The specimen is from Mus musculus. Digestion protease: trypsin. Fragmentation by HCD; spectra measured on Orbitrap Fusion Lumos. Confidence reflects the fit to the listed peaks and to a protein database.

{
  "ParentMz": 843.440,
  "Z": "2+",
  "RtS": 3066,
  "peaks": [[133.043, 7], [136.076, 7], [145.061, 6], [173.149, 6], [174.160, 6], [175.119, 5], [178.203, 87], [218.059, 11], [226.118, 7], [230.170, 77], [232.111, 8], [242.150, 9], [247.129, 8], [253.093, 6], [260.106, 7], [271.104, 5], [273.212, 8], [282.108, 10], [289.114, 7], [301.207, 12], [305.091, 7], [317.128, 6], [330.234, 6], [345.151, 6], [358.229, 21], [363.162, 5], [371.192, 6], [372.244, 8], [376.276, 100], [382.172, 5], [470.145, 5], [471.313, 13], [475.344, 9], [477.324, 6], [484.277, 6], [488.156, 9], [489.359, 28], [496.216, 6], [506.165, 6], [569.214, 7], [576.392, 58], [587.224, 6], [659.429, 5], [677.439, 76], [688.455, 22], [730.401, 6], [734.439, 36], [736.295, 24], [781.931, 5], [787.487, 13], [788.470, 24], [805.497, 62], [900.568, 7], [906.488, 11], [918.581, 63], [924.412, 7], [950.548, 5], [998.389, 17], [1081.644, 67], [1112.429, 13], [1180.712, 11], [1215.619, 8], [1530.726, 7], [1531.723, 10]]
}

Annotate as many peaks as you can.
[(376.276, "y(1)+"), (489.359, "y(2)+"), (576.392, "y(3)+"), (677.439, "y(4)+"), (805.497, "y(5)+"), (918.581, "y(6)+"), (1081.644, "y(7)+"), (1180.712, "y(8)+"), (145.061, "b(2)+"), (289.114, "b(4)+"), (506.165, "b(6)+"), (659.429, "y(4)-H2O+"), (787.487, "y(5)-H2O+"), (788.470, "y(5)-NH3+"), (900.568, "y(6)-H2O+"), (271.104, "b(4)-H2O+"), (488.156, "b(6)-H2O+"), (587.224, "b(7)-H2O+"), (218.059, "GC[+57.0215] internal"), (232.111, "C[+57.0215]V-CO internal"), (242.150, "LQ internal"), (260.106, "C[+57.0215]V internal"), (305.091, "SGC[+57.0215] internal"), (317.128, "GC[+57.0215]V internal"), (133.043, "imm(C(cam))"), (136.076, "imm(Y)"), (230.170, "cleaved tag")]

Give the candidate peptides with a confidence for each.
GSGSGC[+57.0215]VYLQTSLK[+229.1629] [99%]

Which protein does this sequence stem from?
Pregnancy zone protein (Pzp, Q61838), residues 1334 to 1347.

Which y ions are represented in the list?
y1, y2, y3, y4, y5, y6, y7 and y8.